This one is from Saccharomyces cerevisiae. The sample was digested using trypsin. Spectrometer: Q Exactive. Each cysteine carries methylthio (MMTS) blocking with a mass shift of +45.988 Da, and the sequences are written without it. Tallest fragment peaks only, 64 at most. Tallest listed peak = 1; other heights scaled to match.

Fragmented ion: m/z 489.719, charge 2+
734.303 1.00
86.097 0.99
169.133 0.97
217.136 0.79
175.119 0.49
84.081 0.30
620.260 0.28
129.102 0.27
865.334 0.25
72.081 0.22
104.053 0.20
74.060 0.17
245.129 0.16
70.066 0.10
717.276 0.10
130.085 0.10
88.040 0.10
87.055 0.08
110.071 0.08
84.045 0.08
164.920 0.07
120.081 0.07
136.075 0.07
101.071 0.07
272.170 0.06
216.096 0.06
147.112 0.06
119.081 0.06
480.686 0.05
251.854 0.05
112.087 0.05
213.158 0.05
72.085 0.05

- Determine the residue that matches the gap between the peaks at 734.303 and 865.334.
  Gap of 131.031 observed, consistent with residue mass 131.040 for methionine (M).

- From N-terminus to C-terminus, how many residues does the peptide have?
  It contains 8 residues.

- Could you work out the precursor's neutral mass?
  Using (m/z − 1.00728) × 2, the mass is 977.423 Da.

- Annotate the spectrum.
  734.303 -> y6 | 86.097 -> imm. L/I | 217.136 -> a2 | 175.119 -> y1 | 620.260 -> y5 | 865.334 -> y7 | 104.053 -> imm. M | 245.129 -> b2 | 717.276 -> y6-NH3 | 88.040 -> imm. D | 87.055 -> imm. N | 84.045 -> imm. E-H2O | 112.087 -> imm. R-NH3

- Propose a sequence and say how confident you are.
  1) LMNENSDR - 0.99

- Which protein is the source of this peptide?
  UBP3-associated protein BRE5 (BRE5, P53741), residues 356 to 363.

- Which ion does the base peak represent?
  The annotation at m/z 734.303 is y6, which stands for the last 6 residues (NENSDR), charge 1+.

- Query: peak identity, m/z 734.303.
  m/z 734.303 represents y6, namely the last 6 residues (NENSDR), charge 1+.